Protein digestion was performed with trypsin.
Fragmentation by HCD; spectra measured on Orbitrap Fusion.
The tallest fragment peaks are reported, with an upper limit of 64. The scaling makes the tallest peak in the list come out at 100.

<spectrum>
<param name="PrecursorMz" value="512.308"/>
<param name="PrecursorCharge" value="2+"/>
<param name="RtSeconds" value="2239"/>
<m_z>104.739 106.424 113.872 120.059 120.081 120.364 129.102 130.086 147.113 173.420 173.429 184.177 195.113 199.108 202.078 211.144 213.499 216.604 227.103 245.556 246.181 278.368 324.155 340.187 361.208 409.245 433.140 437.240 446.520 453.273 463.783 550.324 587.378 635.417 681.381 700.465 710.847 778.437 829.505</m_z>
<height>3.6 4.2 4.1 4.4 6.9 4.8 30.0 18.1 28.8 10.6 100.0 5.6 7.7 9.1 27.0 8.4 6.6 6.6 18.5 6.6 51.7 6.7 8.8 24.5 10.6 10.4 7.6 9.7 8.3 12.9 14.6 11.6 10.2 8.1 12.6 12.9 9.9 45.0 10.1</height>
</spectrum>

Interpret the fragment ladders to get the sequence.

The precursor appears at m/z 512.308 with charge 2+; its neutral mass is 1022.601 Da.

Here is the y series, read from the C-terminus and starting from water plus a proton (19.018):
y1 147.113: +128.095 = K
y2 246.181: +99.068 = V
y3 361.208: +115.027 = D
y5 587.378: +226.170 = a mass that would fit L/I + L/I
y6 700.465: +113.087 = L/I
y7 829.505: +129.040 = E
From the final y ion to the whole peptide (MH+): 194.10 = a mass that would fit P + P

The b ladder begins at 1.007 (a proton) and is read from the N-terminus:
b2 195.113: +194.106 = a mass that would fit P + P
b3 324.155: +129.042 = E
b4 437.240: +113.085 = L/I
b5 550.324: +113.084 = L/I
b7 778.437: +228.113 = possibly D + L/I, or E + V, or M + P (order not shown)
From the last b ion to the whole peptide (MH+ - H2O): 227.16 = possibly K + V (order not shown)

Joining the ladders at b 550.324 and y 361.208: 113.08 = L/I

From these steps alone: <194.106>ELLLDVK. L stands for leucine or isoleucine, which have the same mass.

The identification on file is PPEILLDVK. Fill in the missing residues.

- PP: calculated 194.106, observed 194.106
The whole peptide comes to 1022.601 Da, against 1022.601 measured.

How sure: very high, 99%
Fragment assignments:
y1	147.11
y2	246.18
y3	361.21
y5	587.38
y6	700.47
y7	829.51
y8++	463.78
b2	195.11
b3	324.16
b4	437.24
b5	550.32
b7	778.44
y1-H2O	129.10
y1-NH3	130.09
a4	409.25
int PE-CO	199.11
int PE	227.10
int PEI	340.19
int PEIL	453.27
int PEILLD	681.38